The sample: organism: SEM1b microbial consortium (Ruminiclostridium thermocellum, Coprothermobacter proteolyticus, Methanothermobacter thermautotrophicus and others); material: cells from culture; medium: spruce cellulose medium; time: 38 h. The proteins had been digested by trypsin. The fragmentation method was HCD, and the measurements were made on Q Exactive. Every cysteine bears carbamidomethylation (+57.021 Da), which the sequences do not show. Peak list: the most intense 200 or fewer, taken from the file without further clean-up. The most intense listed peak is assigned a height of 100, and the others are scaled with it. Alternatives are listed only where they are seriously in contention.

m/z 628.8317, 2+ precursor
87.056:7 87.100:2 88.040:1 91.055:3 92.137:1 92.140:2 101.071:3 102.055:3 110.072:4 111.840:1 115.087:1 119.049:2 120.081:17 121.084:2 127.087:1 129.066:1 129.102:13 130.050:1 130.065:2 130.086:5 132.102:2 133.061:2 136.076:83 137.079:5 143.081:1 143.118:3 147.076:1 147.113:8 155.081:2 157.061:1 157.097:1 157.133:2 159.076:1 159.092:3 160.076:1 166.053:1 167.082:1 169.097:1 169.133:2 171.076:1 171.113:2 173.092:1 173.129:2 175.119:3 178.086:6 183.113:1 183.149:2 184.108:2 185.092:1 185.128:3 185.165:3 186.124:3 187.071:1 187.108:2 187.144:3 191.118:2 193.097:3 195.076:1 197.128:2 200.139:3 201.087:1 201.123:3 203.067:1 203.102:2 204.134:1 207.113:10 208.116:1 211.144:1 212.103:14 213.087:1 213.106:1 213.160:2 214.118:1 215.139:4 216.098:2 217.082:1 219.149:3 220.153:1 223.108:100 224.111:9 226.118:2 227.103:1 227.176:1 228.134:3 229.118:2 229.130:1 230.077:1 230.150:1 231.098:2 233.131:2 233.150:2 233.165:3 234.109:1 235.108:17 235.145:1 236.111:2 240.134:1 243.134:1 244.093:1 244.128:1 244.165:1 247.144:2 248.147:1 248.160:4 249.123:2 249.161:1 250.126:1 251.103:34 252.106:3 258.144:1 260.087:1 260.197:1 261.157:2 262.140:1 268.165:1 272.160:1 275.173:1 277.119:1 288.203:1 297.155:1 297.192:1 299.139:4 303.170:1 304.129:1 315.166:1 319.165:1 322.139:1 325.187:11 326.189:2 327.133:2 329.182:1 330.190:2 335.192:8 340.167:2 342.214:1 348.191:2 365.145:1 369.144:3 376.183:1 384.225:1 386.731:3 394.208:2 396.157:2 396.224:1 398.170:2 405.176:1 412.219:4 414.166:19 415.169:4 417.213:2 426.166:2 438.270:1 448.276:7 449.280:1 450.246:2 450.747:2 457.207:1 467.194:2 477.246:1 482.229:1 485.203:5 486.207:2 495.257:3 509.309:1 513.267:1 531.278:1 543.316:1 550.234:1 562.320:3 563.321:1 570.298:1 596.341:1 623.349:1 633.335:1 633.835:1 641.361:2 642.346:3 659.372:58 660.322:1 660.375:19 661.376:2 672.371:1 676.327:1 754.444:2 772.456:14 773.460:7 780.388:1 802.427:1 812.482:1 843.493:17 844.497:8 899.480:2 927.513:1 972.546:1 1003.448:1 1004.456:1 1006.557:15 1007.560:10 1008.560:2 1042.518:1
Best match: SYYALPNLSTK, probability 99%
Elemental formula: C58H89N13O18
Error: +3.2 ppm
Bond coverage: 9 of 10
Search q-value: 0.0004
Protein: DNA polymerase I (polA, B5Y8H3)
Position in protein: 16-26
Species: Coprothermobacter proteolyticus
Neutral mass: 1255.649 Da
Order taken from the database: S1-Y2
Peak annotations: imm N at 87.056, y1-H2O at 129.102, y1-NH3 at 130.086, imm Y at 136.076, imm Y isotope at 137.079, y1 at 147.113, int. AL-CO at 157.133, int. LS-CO at 173.129, int. LS-H2O at 183.113, int. LP-CO at 183.149, int. PN-CO at 184.108, int. AL at 185.128, int. NL-CO at 200.139, int. LS at 201.123, int. YA-CO at 207.113, int. YA-CO isotope at 208.116, int. LP at 211.144, int. PN at 212.103, int. PN isotope at 213.106, a2 at 223.108, a2 isotope at 224.111, int. NL at 228.134, y2-H2O at 230.150, int. YA at 235.108, int. YA isotope at 236.111, y2 at 248.160, b2 at 251.103, b2 isotope at 252.106, int. NLS-H2O at 297.155, int. YY-CO at 299.139, int. NLS at 315.166, int. LPN at 325.187, int. LPN isotope at 326.189, int. YY at 327.133, y6++ at 330.190, y3 at 335.192, int. YAL at 348.191, y7++ at 386.731, b3-H2O at 396.157, int. ALPN at 396.224, int. YYA at 398.170, int. PNLS at 412.219, b3 at 414.166, b3 isotope at 415.169, int. LPNL at 438.270, y4 at 448.276, y4 isotope at 449.280, a4 at 457.207, b4-H2O at 467.194, b4 at 485.203, b4 isotope at 486.207, int. PNLST at 513.267, y5 at 562.320, y5 isotope at 563.321, y6-H2O at 641.361, y6-NH3 at 642.346, y6 at 659.372, y6 isotope at 660.375, y6 2nd isotope at 661.376, y7-H2O at 754.444, y7 at 772.456, y7 isotope at 773.460, y8 at 843.493, y8 isotope at 844.497, y9 at 1006.557, y9 isotope at 1007.560, y9 2nd isotope at 1008.560